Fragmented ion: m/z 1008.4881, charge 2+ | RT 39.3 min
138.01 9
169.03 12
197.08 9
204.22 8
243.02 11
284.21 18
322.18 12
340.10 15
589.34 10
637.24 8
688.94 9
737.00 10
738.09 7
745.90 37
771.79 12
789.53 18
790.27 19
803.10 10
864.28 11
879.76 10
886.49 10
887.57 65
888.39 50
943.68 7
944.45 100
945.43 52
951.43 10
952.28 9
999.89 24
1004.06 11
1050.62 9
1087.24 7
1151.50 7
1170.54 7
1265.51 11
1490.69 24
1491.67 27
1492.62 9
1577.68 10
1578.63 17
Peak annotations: y7 = 864.28 | y8 +S = 951.43 | y9 +V = 1050.62 | y10 +T = 1151.50 | y11 +N = 1265.51 | y13 +PQ = 1490.69 | y13^2 = 745.90 | y14 +S = 1577.68 | y14^2 = 789.53 | y16^2 +PV = 887.57 | y17^2 +L = 944.45 | b2 +Q[+0.9840]L = 243.02 | b3 +P = 340.10 | y13-H2O^2 = 737.00 | b3-H2O = 322.18 | y13 iso1 = 1491.67
What it could be:
  Q[+0.9840]LPVSPQNTVSVRCDEDK (near certain)
Mods: deamidation on Q1
Theoretical neutral mass: 2014.9630 Da
Error: -0.7 ppm
Explained intensity: 52%
Cleavages seen: 10 of 17
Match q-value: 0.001
Precursor neutral mass: 2014.962 Da

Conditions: The sample was obtained from Xenopus laevis. The sample: material: egg extract; extract: biotinylated H3.3 N-terminal tail peptide pull-down, streptavidin beads. Proteolysis was carried out with trypsin. Note that the data were acquired on Orbitrap Fusion with HCD fragmentation. Expect fragment mass errors of up to 0.5 m/z.